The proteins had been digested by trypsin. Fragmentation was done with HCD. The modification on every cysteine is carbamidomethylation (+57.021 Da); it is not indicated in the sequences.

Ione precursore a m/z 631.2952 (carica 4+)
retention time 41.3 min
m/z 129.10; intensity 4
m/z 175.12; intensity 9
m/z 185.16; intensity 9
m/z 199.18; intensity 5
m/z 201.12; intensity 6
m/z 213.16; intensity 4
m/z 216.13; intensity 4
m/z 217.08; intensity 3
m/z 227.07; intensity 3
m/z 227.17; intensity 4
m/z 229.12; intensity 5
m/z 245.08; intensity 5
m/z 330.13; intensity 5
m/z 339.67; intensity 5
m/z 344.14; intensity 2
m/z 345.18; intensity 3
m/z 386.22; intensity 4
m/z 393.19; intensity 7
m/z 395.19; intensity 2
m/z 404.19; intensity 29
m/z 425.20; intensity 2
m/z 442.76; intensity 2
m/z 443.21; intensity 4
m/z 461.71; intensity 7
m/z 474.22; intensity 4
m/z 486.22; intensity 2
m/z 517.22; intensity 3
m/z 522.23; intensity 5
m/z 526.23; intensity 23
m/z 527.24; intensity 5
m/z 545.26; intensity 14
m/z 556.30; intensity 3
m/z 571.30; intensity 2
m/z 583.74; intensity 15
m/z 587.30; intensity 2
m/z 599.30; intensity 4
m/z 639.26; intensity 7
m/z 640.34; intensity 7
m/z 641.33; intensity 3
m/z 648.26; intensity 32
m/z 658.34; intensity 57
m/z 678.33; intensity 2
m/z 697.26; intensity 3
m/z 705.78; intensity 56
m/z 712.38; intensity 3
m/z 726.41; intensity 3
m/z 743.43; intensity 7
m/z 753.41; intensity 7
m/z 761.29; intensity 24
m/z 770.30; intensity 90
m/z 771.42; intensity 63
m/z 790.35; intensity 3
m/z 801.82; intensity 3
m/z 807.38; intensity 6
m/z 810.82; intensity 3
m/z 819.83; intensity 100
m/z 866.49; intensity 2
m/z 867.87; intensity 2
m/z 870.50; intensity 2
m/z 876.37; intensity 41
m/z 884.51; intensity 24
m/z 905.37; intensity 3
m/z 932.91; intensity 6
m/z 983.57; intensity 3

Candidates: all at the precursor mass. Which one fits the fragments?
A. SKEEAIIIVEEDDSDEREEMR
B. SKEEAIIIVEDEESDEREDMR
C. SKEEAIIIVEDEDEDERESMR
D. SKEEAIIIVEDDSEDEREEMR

Choice C, SKEEAIIIVEDEDEDERESMR. Matching the b and y ions to the spectrum gives 19 for A, 18 for B, 26 for C and 18 for D.

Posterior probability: 99%
Interpreted peaks:
175.12 → y1
185.16 → internal IV-CO
199.18 → internal II-CO
201.12 → internal VE-CO
213.16 → internal IV
216.13 → b2
217.08 → internal ES
227.07 → internal ED-H2O
227.17 → internal II
229.12 → internal VE
245.08 → internal ED
330.13 → internal EEA
339.67 → y5^2
344.14 → internal VED
345.18 → b3
386.22 → b7^2
393.19 → y3
395.19 → y6-H2O^2
404.19 → y6^2
442.76 → b8^2
443.21 → internal EEAI
461.71 → y7^2
474.22 → b4
522.23 → y4
526.23 → y8^2
545.26 → b5
583.74 → y9^2
639.26 → y10-H2O^2
640.34 → b6-H2O
648.26 → y10^2
658.34 → b6
678.33 → y5
697.26 → y11-NH3^2
705.78 → y11^2
743.43 → a7
753.41 → b7-H2O
761.29 → y12-H2O^2
770.30 → y12^2
771.42 → b7
790.35 → y6-NH3
807.38 → y6
810.82 → y13-H2O^2
819.83 → y13^2
866.49 → b8-H2O
876.37 → y14^2
884.51 → b8
905.37 → y7-NH3
932.91 → y15^2
983.57 → b9